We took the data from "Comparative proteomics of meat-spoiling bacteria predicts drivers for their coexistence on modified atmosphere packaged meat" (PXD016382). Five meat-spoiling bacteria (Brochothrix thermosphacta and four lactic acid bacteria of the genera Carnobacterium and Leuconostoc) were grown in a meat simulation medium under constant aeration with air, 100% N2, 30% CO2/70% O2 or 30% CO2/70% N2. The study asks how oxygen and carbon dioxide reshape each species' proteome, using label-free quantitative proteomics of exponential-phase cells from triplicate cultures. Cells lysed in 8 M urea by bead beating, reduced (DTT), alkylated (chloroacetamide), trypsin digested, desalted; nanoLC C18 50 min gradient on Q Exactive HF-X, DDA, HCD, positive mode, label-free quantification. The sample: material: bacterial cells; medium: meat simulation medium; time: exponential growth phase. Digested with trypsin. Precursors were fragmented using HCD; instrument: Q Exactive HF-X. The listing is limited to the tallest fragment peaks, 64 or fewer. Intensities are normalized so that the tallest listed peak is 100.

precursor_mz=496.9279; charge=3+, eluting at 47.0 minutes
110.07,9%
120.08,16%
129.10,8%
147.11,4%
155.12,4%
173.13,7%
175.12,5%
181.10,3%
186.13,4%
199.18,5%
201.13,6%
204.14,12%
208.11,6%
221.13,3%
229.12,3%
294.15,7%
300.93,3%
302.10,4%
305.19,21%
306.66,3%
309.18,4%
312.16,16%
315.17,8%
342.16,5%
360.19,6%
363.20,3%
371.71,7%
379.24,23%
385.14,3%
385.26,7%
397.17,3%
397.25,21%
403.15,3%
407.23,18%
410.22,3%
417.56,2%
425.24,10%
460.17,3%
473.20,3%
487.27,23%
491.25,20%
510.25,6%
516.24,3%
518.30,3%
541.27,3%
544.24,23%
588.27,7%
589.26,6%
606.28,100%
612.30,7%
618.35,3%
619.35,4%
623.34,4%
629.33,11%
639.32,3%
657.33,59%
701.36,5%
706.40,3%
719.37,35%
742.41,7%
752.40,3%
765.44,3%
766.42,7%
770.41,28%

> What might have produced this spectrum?
- FGHMALIIN[+0.9840]GETGK	99%

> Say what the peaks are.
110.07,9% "immonium H"
120.08,16% "immonium F"
129.10,8% "y1-H2O"
147.11,4% "y1"
155.12,4% "?"
173.13,7% "?"
175.12,5% "?"
181.10,3% "?"
186.13,4% "y2-H2O"
199.18,5% "?"
201.13,6% "int(IN[+0.9840]-CO)"
204.14,12% "y2"
208.11,6% "?"
221.13,3% "?"
229.12,3% "int(IN[+0.9840])"
294.15,7% "?"
300.93,3% "?"
302.10,4% "int(N[+0.9840]GE)"
305.19,21% "y3"
306.66,3% "?"
309.18,4% "?"
312.16,16% "?"
315.17,8% "?"
342.16,5% "b3"
360.19,6% "y7++"
363.20,3% "?"
371.71,7% "?"
379.24,23% "?"
385.14,3% "?"
385.26,7% "?"
397.17,3% "int(GHMA)"
397.25,21% "?"
403.15,3% "int(N[+0.9840]GET)"
407.23,18% "?"
410.22,3% "?"
417.56,2% "?"
425.24,10% "?"
460.17,3% "?"
473.20,3% "b4"
487.27,23% "?"
491.25,20% "y5"
510.25,6% "?"
516.24,3% "a5"
518.30,3% "?"
541.27,3% "?"
544.24,23% "b5"
588.27,7% "y6-H2O"
589.26,6% "y6-NH3"
606.28,100% "y6"
612.30,7% "?"
618.35,3% "?"
619.35,4% "?"
623.34,4% "?"
629.33,11% "a6"
639.32,3% "b6-H2O"
657.33,59% "b6"
701.36,5% "y7-H2O"
706.40,3% "?"
719.37,35% "y7"
742.41,7% "a7"
752.40,3% "b7-H2O"
765.44,3% "?"
766.42,7% "?"
770.41,28% "b7"